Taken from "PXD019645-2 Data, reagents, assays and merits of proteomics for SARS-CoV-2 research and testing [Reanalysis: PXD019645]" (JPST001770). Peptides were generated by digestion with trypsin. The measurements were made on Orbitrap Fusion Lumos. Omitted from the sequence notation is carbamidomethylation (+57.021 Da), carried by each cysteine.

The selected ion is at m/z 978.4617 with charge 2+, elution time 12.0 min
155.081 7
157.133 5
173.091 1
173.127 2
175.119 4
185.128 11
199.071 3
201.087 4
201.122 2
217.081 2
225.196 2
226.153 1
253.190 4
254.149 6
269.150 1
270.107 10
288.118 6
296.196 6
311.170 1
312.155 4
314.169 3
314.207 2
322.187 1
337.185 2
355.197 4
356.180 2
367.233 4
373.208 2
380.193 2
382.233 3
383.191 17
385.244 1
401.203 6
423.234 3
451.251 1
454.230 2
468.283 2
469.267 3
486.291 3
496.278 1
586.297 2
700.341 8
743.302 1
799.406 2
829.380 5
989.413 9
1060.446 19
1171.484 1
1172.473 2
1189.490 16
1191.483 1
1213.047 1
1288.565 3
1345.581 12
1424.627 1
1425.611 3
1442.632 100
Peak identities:
175.119  y1 +R
322.187  y2 +F
423.234  y3 +T
586.297  y4 +Y
700.341  y5 +N
829.380  y6 +E
989.413  y7 +C
1060.446  y8 +A
1189.490  y9 +E
1288.565  y10 +V
1345.581  y11 +G
1442.632  y12 +P
185.128  b2 +IA
314.169  b3 +E
401.203  b4 +S
1171.484  y9-H2O
1172.473  y9-NH3
1424.627  y12-H2O
1425.611  y12-NH3
383.191  b4-H2O
496.278  b5-H2O
157.133  a2
373.208  a4
155.081  int. PG
173.091  int. AE-CO
173.127  int. SL-CO
199.071  int. ES-H2O
201.087  int. AE
201.122  int. SL
217.081  int. ES
254.149  int. PGV
270.107  int. AES-H2O
288.118  int. AES
355.197  int. SLPG
367.233  int. LPGV
454.230  int. PGVEA
Plausible peptides:
- IAESLPGVEACENYTFR (confident)
Formula: C85H130N22O29S | Error: -0.3 ppm | Intensity explained: 86% | Backbone bonds with an ion: 15 of 16 | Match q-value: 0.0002 | Precursor neutral mass: 1954.909 Da | Residues whose order the peaks leave open: I1-A2